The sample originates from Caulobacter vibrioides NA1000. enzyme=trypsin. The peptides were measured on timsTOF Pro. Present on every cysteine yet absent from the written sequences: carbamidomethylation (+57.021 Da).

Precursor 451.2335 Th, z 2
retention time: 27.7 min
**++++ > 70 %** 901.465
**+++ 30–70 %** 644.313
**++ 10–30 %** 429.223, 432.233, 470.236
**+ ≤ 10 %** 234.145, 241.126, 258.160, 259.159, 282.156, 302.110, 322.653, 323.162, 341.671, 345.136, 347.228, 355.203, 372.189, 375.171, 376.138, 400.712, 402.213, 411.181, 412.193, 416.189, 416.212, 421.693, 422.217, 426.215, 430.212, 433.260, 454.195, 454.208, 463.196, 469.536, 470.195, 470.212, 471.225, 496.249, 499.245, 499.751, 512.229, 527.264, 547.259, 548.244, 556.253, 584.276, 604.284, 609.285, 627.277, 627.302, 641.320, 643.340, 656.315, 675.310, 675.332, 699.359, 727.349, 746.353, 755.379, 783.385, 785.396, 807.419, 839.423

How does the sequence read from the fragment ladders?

The neutral mass calculated from the precursor m/z 451.2335 and charge 2+ is 900.452 Da.

y series read C-terminus first; origin at water plus a proton (19.018):
y ion 432.233: +413.215 = a gap, left open
y ion 547.259: +115.026 = D
y ion 644.313: +97.054 = P
The gap from the last y ion to the whole peptide (MH+) is 257.15, which corresponds to a gap that could be E + K, or R + T

Stepping through the b ions from the N-terminus, beginning from a proton (1.007):
b2 258.160: +257.153 = a gap that could be E + K, or R + T
b3 355.203: +97.043 = P
b4 470.236: +115.033 = D
b5 656.315: +186.079 = W
b6 727.349: +71.034 = A
Delta mass, final b ion to full peptide (MH+ minus water): 156.10 = R

Putting the steps together: (257.153 Da)PDWAR. This is not a full sequence.

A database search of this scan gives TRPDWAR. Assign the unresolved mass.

TR accounts for the 257.153 gap (calc. 257.149).
The whole peptide comes to 900.457 Da, against 900.452 measured.

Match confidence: firm
Peak labels:
241.126  b2-NH3
258.160  b2
355.203  b3
400.712  y6(2+)
432.233  y3
470.236  b4
547.259  y4
627.277  y5-NH3
644.313  y5
656.315  b5
699.359  a6
727.349  b6
783.385  y6-NH3
901.465  prec